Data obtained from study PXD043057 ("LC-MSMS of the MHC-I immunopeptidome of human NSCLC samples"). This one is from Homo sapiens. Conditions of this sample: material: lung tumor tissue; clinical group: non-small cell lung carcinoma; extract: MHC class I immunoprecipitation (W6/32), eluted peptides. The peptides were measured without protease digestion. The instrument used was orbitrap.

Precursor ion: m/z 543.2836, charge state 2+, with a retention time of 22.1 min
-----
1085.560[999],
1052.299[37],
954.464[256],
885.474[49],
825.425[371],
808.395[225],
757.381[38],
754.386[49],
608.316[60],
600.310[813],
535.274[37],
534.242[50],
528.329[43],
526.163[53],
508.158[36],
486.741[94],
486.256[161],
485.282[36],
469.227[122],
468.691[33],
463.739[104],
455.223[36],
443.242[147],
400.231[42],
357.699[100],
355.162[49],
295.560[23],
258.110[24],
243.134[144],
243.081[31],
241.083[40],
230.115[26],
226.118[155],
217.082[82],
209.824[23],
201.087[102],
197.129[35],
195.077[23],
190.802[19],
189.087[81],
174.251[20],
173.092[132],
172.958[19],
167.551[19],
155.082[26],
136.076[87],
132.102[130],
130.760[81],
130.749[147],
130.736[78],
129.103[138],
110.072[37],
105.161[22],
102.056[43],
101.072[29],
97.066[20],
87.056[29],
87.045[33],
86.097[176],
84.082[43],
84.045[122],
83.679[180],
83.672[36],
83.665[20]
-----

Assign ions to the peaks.
y1 = 132.102 | y4 = 486.256 | y6 = 757.381 | y7 = 885.474 | y7(2+) = 443.242 | b2 = 201.087 | b4 = 485.282 | b5 = 600.310 | b7 = 825.425 | b8 = 954.464 | y2-H2O = 243.134 | y4-NH3 = 469.227 | b7-NH3 = 808.395 | a2 = 173.092 | parent = 1085.560 | internal PQ = 226.118 | internal QE-CO = 230.115 | internal QE = 258.110 | internal PQE = 355.162 | internal KRD = 400.231 | immonium E-H2O = 84.045 | immonium K-NH3 = 84.082 | immonium L/I = 86.097 | immonium Q = 101.072 | immonium E = 102.056

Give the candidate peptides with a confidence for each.
- AEKRDPQEL: high

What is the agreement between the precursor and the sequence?
Since the calculated m/z is 543.2829, the error works out to +1.3 ppm.

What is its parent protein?
SAP30-binding protein (SAP30BP, Q9UHR5), residues 93 to 101.

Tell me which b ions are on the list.
b2, b4, b5, b7 and b8.